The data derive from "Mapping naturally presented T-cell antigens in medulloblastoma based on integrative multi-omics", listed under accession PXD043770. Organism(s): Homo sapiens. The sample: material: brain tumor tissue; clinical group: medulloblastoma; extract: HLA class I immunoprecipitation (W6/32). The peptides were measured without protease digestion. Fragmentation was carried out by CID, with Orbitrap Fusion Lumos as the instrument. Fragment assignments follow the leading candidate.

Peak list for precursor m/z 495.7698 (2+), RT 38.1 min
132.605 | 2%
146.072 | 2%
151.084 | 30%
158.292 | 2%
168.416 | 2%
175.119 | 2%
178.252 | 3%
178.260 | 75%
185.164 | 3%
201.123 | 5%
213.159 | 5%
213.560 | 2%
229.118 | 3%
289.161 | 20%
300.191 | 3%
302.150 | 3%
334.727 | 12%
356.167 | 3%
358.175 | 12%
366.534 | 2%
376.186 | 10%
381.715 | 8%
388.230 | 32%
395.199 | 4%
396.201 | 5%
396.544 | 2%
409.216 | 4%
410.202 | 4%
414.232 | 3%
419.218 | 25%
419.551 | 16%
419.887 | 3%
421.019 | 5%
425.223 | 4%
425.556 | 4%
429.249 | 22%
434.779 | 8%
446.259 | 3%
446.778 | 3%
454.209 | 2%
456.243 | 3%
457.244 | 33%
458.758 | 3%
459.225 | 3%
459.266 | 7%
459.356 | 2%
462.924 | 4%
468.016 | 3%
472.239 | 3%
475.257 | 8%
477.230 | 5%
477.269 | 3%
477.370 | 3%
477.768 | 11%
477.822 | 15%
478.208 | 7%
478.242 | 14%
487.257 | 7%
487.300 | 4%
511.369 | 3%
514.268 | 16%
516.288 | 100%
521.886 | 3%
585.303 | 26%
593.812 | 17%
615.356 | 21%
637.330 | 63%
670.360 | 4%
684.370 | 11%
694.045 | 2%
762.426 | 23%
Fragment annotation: 175.119 is y1 +R | 289.161 is y2 +N | 388.230 is y3 +V | 459.266 is y4 +A | 516.288 is y5 +G | 615.356 is y6 +V | 762.426 is y7 +F | 381.715 is y7 2+ | 229.118 is b2 +EV | 376.186 is b3 +F | 475.257 is b4 +V | 358.175 is b3-H2O | 457.244 is b4-H2O | 514.268 is b5-H2O | 585.303 is b6-H2O | 684.370 is b7-H2O | 201.123 is a2 | 487.257 is p-NH3 2+
Best candidate: EVFVGAVNR (0.99)
PTMs: none | Chemical formula: C44H71N13O13 | Monoisotopic mass: 989.5294 Da | Error: -4.4 ppm | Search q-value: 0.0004